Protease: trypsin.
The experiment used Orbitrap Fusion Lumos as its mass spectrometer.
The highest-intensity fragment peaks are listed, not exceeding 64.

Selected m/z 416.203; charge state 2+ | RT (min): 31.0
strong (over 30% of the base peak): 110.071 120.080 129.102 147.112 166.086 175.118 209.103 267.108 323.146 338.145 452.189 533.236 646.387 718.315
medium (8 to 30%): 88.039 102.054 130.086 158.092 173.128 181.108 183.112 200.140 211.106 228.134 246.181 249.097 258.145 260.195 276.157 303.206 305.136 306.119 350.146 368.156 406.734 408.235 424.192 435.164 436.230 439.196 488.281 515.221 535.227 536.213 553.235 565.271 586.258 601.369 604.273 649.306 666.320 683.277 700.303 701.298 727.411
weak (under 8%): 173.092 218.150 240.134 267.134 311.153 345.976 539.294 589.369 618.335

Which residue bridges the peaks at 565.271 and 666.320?
A residue mass of 101.048, that of threonine (T), matches the observed gap of 101.049.

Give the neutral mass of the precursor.
The expression (m/z − 1.00728) × 2 evaluates to 830.391 Da.

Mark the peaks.
immonium E at 102.054, immonium H at 110.071, immonium F at 120.080, y1+ at 166.086, a2+ at 200.140, b2-NH3+ at 211.106, b2+ at 228.134, y2+ at 267.134, int. NAH at 323.146, int. AHE at 338.145, int. HET-H2O at 350.146, int. HET at 368.156, a4+ at 408.235, b4+ at 436.230, int. AHET at 439.196, int. NAHE at 452.189, y4-H2O+ at 515.221, y4+ at 533.236, b5+ at 565.271, y5-H2O+ at 586.258, y5+ at 604.273, b6+ at 666.320, y6-H2O+ at 700.303, y6+ at 718.315

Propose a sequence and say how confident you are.
LNAHETF 99%